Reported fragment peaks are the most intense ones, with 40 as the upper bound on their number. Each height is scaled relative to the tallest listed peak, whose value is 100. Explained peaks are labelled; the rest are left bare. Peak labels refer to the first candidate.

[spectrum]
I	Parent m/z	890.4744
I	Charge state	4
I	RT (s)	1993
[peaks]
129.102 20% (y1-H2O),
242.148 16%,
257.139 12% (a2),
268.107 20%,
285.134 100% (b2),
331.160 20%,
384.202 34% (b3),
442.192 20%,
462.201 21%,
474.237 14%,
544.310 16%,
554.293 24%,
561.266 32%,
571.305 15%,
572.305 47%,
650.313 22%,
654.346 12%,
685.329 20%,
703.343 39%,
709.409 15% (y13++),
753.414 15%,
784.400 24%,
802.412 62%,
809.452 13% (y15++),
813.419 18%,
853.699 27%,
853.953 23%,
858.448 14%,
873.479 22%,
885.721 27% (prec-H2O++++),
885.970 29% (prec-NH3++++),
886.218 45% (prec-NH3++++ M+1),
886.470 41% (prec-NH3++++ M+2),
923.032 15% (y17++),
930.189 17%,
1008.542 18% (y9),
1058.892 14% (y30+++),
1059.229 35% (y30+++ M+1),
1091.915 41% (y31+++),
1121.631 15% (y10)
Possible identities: {"FHVEEEGKGKDASGNKVKAEPAKIEAFRASLSK isolated at M+1": "60%"}

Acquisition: The specimen is from Homo sapiens. Recorded for this sample: material: cell lysate; method: SILAC, Q Exactive; silac pair: MCF-10A vs MCF-7. For digestion, trypsin was used. The method of fragmentation was HCD.